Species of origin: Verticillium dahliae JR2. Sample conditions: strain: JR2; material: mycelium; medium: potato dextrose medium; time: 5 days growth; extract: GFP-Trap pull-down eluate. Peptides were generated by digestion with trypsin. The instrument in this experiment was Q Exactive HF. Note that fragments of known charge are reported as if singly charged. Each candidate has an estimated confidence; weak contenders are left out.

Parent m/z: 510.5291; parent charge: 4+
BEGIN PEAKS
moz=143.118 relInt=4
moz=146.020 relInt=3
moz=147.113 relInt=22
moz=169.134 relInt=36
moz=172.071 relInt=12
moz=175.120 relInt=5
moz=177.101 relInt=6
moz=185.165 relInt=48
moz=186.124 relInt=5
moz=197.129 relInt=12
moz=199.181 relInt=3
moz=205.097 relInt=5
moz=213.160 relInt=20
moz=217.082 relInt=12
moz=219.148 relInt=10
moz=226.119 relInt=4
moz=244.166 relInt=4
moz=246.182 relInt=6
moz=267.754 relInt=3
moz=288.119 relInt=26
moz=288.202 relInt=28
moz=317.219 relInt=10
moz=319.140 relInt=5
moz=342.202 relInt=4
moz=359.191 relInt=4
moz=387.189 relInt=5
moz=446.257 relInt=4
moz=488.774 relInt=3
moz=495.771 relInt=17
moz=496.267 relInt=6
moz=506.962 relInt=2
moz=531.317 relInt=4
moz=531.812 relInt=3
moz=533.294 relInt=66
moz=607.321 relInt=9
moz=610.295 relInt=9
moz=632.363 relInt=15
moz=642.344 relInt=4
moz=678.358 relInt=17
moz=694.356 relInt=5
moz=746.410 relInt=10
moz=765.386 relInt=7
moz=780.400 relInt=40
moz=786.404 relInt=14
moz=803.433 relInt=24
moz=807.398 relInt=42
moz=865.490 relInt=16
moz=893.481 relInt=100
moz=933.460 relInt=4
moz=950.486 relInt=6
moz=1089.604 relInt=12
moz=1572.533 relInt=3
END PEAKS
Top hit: KAGSEHLGLPVFGNVSEAVK, 99%
PTMs: none; Calculated mass: 2038.0847 Da; Mass error: +1.3 ppm; Intensity explained: 66%; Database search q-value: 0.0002; Protein match: Succinate--CoA ligase [ADP-forming] subunit alpha, mitochondrial (BJF96_g9706, A0A2J8DGA1); Protein positions: 78-97; Species: Verticillium dahliae; Precursor neutral mass: 2038.087 Da; Order not fixed by the main ion series: K1-H6, L7-G8
Fragment matches:
147.113 y1+ +K
246.182 y2+ +V
317.219 y3+ +A
446.257 y4+ +E
533.294 y5+ +S
632.363 y6+ +V
746.410 y7+ +N
803.433 y8+ +G
950.486 y9+ +F
610.295 b6+
780.400 b8+ +LG
893.481 b9+ +L
495.771 b10++ +P
1089.604 b11+ +V
786.404 y8-NH3+
933.460 y9-NH3+
865.490 a9+
169.134 internal PV-CO
172.071 internal GN
177.101 internal FG-CO
197.129 internal PV
205.097 internal FG
217.082 internal SE
288.119 internal SEA
319.140 internal FGN
387.189 internal VSEA